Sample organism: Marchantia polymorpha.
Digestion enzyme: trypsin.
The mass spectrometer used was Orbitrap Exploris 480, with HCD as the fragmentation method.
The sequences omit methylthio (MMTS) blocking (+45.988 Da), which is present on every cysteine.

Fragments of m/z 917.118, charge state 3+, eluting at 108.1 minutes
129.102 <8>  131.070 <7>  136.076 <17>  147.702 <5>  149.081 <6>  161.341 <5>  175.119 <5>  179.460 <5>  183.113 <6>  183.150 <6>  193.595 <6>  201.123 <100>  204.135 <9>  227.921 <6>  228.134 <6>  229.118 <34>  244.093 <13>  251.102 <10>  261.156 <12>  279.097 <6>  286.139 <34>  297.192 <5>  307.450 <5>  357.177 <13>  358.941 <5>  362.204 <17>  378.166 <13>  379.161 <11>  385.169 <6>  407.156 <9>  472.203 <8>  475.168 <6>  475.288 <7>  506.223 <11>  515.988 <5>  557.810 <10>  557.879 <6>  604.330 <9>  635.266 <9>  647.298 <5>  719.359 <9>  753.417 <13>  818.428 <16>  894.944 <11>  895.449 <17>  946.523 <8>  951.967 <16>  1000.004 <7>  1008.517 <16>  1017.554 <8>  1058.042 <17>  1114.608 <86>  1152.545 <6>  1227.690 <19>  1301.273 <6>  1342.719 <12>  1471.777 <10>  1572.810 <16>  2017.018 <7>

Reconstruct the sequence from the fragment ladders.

The precursor m/z of 917.118 at charge 3+ translates to a neutral mass of 2748.332 Da.

y series, read from the C-terminus, starting from water plus a proton (19.018):
y2 204.135: +185.117 = maybe G + K; order not shown
y3 261.156: +57.021 = G
y4 362.204: +101.048 = T
y5 475.288: +113.084 = L/I
y6 604.330: +129.042 = E
y7 719.359: +115.029 = D
y8 818.428: +99.069 = V
y9 946.523: +128.095 = K
y10 1017.554: +71.031 = A
y11 1114.608: +97.054 = P
y12 1227.690: +113.082 = L/I
y13 1342.719: +115.029 = D
y14 1471.777: +129.058 = E
y15 1572.810: +101.033 = T
Last y ion to MH+: 1176.53 = an open gap

b series, reading in from the N-terminus, initial value a proton (1.007):
b2 229.118: +228.111 = maybe D + L/I, or E + V, or M + P; order not shown
b3 286.139: +57.021 = G
b4 357.177: +71.038 = A
b5 472.203: +115.026 = D
b6 635.266: +163.063 = Y

Joining the ladders at b 635.266 and y 1572.810: 542.27 = an open gap

Combined: {228.111}GADY{542.27}TEDLPAKVDELTG{185.117}. These steps give only the mass of each gap. L stands for leucine or isoleucine, which have the same mass.

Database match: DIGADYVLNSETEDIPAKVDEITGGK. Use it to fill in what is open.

- DI: calculated 228.111, observed 228.111
- VLNSE: calculated 542.270, observed 542.27
- GK: calculated 185.116, observed 185.117
The whole peptide comes to 2748.334 Da, against 2748.332 measured.

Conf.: almost certain
What each peak is: 204.135 y_2+ | 261.156 y_3+ | 362.204 y_4+ | 475.288 y_5+ | 604.330 y_6+ | 719.359 y_7+ | 818.428 y_8+ | 946.523 y_9+ | 1017.554 y_10+ | 1114.608 y_11+ | 557.810 y_11++ | 1227.690 y_12+ | 1342.719 y_13+ | 1471.777 y_14+ | 1572.810 y_15+ | 894.944 y_17++ | 951.967 y_18++ | 1008.517 y_19++ | 1058.042 y_20++ | 229.118 b_2+ | 286.139 b_3+ | 357.177 b_4+ | 472.203 b_5+ | 635.266 b_6+ | 129.102 y_1-H2O+ | 1000.004 y_19-NH3++ | 201.123 a_2+ | 228.134 LN internal | 244.093 GAD internal | 251.102 DY-CO internal | 279.097 DY internal | 297.192 PAK internal | 378.166 DYV internal | 407.156 GADY internal | 475.168 ETED internal | 136.076 imm(Y) | 895.449 y_17++ iso1